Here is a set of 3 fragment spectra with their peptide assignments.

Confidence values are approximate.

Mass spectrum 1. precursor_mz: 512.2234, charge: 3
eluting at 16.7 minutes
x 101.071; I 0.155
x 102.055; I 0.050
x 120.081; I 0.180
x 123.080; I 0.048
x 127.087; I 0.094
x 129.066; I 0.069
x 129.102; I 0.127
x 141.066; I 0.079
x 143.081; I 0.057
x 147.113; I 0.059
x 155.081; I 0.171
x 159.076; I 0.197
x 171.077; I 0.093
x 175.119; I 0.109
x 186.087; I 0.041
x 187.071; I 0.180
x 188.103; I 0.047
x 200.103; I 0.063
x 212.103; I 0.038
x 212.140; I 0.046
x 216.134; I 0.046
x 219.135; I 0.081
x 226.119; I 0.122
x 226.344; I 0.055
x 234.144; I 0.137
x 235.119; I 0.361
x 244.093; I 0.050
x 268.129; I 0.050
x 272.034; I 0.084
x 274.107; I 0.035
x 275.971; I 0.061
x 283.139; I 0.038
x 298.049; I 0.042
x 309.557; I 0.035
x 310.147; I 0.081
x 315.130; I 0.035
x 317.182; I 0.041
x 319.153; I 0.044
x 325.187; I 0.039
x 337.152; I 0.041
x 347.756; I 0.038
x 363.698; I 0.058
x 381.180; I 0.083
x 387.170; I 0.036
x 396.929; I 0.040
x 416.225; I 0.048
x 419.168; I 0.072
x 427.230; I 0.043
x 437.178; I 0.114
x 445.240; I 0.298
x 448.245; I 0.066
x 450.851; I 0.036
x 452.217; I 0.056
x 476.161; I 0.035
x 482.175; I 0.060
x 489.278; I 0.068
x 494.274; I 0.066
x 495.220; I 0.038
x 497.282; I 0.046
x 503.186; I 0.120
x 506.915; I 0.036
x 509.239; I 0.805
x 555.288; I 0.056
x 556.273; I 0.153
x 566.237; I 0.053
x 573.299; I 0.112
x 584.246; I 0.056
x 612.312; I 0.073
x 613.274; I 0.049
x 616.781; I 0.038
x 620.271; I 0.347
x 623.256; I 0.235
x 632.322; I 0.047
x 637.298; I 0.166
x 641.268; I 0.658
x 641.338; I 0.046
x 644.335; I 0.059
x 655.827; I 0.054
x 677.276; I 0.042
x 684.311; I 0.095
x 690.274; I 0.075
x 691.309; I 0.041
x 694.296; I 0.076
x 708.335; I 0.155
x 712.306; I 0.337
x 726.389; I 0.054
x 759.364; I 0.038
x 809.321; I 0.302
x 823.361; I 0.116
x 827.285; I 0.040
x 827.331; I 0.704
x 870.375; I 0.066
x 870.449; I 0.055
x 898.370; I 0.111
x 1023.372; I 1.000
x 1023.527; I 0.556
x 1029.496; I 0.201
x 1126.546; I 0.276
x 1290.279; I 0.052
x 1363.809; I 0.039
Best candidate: HPSDFGADAQGAM[+15.9949]SK (99%)
Calculated monoisotopic mass: 1533.6518 Da
Bond coverage: 12 of 14
Assignments: y1 at 147.113; y2 at 234.144; y3 at 381.180; y4 at 452.217; y5 at 509.239; y6 at 637.298; y6 2+ at 319.153; y7 at 708.335; y8 at 823.361; b2 at 235.119; b4 at 437.178; b5 at 584.246; b6 at 641.268; b7 at 712.306; b8 at 827.331; b9 at 898.370; y1-H2O at 129.102; y2-H2O at 216.134; y3-CH4SO at 317.182; y5-CH4SO at 445.240; y6-CH4SO at 573.299; y6-NH3 at 620.271; y6-H2O 2+ at 310.147; y7-CH4SO at 644.335; y7-NH3 at 691.309; y8-CH4SO at 759.364; b4-H2O at 419.168; b5-H2O at 566.237; b6-H2O at 623.256; b7-H2O at 694.296; b8-H2O at 809.321; a6 at 613.274; a7 at 684.311; a9 at 870.375; internal GA at 129.066; internal AD-CO at 159.076; internal QG at 186.087; internal AD at 187.071; internal AQ at 200.103; internal GAD at 244.093; internal DAQ at 315.130; imm. Q at 101.071; imm. F at 120.081

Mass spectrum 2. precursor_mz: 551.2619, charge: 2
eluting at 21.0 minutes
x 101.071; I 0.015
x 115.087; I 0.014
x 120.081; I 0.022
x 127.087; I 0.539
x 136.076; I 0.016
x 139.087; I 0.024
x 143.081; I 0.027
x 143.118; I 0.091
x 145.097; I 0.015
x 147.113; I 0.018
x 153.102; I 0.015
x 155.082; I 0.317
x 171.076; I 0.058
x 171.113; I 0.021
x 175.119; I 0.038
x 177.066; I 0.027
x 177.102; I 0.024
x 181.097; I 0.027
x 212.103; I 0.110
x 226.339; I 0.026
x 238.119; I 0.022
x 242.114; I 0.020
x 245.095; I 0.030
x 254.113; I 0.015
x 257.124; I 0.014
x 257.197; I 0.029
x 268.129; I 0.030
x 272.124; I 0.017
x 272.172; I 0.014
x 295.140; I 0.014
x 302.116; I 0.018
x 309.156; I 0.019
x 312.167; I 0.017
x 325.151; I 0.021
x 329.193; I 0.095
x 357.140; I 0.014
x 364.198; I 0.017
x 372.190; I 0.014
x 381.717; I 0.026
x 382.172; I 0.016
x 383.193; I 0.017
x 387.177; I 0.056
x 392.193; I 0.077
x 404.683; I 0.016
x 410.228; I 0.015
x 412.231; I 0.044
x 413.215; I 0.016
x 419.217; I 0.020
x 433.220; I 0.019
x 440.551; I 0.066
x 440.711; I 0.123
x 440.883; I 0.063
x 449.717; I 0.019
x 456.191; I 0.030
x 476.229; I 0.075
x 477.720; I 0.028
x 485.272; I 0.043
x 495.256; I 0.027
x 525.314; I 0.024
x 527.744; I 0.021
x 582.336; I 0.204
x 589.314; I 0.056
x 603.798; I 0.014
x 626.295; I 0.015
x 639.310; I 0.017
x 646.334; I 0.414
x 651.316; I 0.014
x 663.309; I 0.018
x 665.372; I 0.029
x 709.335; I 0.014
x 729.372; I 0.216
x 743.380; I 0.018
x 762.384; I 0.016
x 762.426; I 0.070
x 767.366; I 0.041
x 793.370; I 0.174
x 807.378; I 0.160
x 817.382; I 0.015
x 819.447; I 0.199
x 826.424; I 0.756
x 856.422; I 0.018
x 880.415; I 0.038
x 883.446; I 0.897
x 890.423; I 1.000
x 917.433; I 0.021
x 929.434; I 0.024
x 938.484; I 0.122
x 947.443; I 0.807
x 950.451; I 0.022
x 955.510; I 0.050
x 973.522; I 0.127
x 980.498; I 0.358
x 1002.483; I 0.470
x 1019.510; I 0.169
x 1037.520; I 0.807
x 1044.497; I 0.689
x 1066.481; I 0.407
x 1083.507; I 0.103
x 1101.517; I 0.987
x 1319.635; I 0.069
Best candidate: GPGPM[+15.9949]GLM[+15.9949]GPR (99%)
Calculated monoisotopic mass: 1100.5107 Da
Bond coverage: 10 of 10
Assignments: y1 at 175.119; y2 at 272.172; y3 at 329.193; y4 at 476.229; y5 at 589.314; y6 at 646.334; y7 at 793.370; y8 at 890.423; y9 at 947.443; y10 at 1044.497; b2 at 155.082; b3 at 212.103; b4 at 309.156; b5 at 456.191; b7 at 626.295; y3-NH3 at 312.167; y4-CH4SO at 412.231; y5-CH4SO at 525.314; y6-CH4SO at 582.336; y7-CH4SO at 729.372; y8-CH4SO at 826.424; y9-CH4SO at 883.446; y10-CH4SO at 980.498; b5-CH4SO at 392.193; b8-CH4SO at 709.335; a2 at 127.087; precursor at 1101.517; internal GPM[+15.9949] at 302.116

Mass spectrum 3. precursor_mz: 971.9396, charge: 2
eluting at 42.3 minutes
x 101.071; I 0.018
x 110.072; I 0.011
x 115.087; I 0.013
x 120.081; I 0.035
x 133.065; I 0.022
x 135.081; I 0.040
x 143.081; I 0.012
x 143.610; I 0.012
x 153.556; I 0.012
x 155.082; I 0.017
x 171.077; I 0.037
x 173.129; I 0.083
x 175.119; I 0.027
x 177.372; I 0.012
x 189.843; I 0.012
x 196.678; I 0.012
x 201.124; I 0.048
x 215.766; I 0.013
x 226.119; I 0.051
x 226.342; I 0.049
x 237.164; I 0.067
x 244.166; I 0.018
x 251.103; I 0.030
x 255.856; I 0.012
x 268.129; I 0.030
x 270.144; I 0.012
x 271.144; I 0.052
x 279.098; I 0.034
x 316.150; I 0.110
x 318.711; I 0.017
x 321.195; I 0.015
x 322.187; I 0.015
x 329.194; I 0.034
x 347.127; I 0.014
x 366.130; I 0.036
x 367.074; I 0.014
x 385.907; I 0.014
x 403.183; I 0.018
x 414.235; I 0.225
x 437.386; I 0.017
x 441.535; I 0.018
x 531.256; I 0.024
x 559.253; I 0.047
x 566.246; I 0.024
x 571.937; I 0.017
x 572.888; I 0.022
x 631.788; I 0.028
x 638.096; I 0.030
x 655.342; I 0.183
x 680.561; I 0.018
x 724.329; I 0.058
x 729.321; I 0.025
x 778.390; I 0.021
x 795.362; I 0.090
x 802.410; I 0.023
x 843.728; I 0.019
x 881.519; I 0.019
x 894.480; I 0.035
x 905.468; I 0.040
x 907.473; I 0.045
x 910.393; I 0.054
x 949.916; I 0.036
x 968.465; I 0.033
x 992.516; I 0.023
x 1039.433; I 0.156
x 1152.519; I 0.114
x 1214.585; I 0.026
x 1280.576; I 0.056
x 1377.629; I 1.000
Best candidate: SIDYSPQLEDAGSEEFR (98%)
Calculated monoisotopic mass: 1941.8592 Da
Bond coverage: 11 of 16
Assignments: y1 at 175.119; y2 at 322.187; y6 at 724.329; y7 at 795.362; y8 at 910.393; y9 at 1039.433; y10 at 1152.519; y11 at 1280.576; y12 at 1377.629; b2 at 201.124; b3 at 316.150; b5 at 566.246; y11-H2O 2+ at 631.788; a2 at 173.129; internal PQ at 226.119; internal YS at 251.103; internal DY at 279.098; internal DYS at 366.130; imm. Q at 101.071; imm. F at 120.081

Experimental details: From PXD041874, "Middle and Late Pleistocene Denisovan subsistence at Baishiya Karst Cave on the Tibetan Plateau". Palaeoproteomic (ZooMS and shotgun LC-MS/MS) study of the Pleistocene faunal assemblage from a cave on the Tibetan Plateau, used to identify animal taxa and a hominin rib and to study Denisovan subsistence. Modern reference bones of mammal species living in or around the Tibetan Plateau were analysed by LC-MS/MS to build a collagen peptide reference database for taxonomic identification. Experimental condition: material: bone; setting: modern reference specimen. The protein sample was treated with trypsin for digestion. Measured on Orbitrap Exploris 480.